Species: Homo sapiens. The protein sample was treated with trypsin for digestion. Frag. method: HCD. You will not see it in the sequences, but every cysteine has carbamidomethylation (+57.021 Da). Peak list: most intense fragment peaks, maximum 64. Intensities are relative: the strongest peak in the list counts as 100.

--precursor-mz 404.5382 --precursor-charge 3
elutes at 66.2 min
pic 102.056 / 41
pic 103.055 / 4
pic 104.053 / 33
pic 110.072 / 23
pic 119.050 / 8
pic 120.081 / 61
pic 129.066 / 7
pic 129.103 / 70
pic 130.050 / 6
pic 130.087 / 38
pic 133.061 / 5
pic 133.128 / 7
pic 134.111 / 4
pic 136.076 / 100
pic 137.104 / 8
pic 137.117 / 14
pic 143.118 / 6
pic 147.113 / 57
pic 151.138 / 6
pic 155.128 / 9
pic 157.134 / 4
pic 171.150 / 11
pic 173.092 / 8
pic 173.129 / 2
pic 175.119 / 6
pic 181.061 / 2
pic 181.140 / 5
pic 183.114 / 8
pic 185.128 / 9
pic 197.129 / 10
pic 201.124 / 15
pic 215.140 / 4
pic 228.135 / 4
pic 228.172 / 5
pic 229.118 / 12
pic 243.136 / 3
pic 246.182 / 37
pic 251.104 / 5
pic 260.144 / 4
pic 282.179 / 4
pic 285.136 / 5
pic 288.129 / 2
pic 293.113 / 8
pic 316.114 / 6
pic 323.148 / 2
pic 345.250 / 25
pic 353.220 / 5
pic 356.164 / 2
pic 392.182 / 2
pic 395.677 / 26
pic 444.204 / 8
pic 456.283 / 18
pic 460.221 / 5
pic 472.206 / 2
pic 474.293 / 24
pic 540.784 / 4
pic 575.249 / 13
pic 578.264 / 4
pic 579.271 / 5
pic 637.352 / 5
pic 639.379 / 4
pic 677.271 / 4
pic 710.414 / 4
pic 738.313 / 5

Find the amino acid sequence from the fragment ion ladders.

At charge 3+, a precursor m/z of 404.5382 gives a neutral mass of 1210.593 Da.

From the C-terminus, the y series, with water plus one proton (19.018) as its origin:
y1 147.113: +128.095 = K
y2 246.182: +99.069 = V
y3 345.250: +99.068 = V
y4 474.293: +129.043 = E
y5 637.352: +163.059 = Y
Subtract the last y ion from the whole peptide (MH+): 574.25 = an unread stretch

b-ion series, N-terminus onward, starting at 1.007 (a proton):
b2 260.144: +259.137 = a gap, perhaps K + M
b4 460.221: +200.077 = a gap, perhaps A + E
b5 575.249: +115.028 = D
b6 738.313: +163.064 = Y

Combined: [259.137 Da][200.077 Da]DYEVVK. These steps give only the mass of each gap.

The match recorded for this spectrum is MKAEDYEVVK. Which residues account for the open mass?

- MK: calculated 259.135, observed 259.137
- AE: calculated 200.080, observed 200.077
Whole peptide: calculated 1210.590 Da, measured 1210.593.

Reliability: 99%
Labelled peaks: 102.06 E immonium; 104.05 M immonium; 129.10 y1-18; 130.09 y1-17; 136.08 Y immonium; 147.11 y1; 173.13 y3^2; 201.12 int(EV-28); 228.17 y2-18; 229.12 int(EV); 246.18 y2; 260.14 b2; 288.13 b5^2; 293.11 int(YE); 316.11 int(AED); 345.25 y3; 392.18 int(YEV); 456.28 y4-18; 460.22 b4; 474.29 y4; 540.78 y9^2; 575.25 b5; 637.35 y5; 738.31 b6